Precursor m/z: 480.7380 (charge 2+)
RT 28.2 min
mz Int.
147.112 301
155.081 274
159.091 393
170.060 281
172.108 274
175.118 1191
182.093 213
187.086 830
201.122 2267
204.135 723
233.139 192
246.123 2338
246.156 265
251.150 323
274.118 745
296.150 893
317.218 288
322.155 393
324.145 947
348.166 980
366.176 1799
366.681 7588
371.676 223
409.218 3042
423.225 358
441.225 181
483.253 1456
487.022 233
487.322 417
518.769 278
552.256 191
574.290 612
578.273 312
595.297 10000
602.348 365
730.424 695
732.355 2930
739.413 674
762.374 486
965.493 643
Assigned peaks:
- imm. W, 159.091
- y(1), 175.118
- a(2), 201.122
- y(2), 246.156
- int LH, 251.150
- int HW-CO, 296.150
- int HW, 324.145
- b(3)-H2O, 348.166
- b(3), 366.176
- y(5)(2+), 366.681
- y(3), 409.218
- y(6)(2+), 423.225
- b(4), 552.256
- y(4)-NH3, 578.273
- y(4), 595.297
- y(5), 732.355
Best hit: DLHWYAR (confidence 0.99)
Elemental formula: C45H61N13O11
Backbone bonds with an ion: 6 of 6
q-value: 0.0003
From protein: (thale cress) hypothetical protein (At3g52220, A0A384L4L6)
Taxon: Arabidopsis thaliana
Observed mass: 959.461 Da

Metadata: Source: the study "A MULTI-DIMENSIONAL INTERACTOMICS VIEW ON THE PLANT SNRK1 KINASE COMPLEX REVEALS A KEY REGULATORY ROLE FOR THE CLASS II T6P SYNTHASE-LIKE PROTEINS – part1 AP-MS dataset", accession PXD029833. This sample is of Arabidopsis thaliana origin. Protease: trypsin.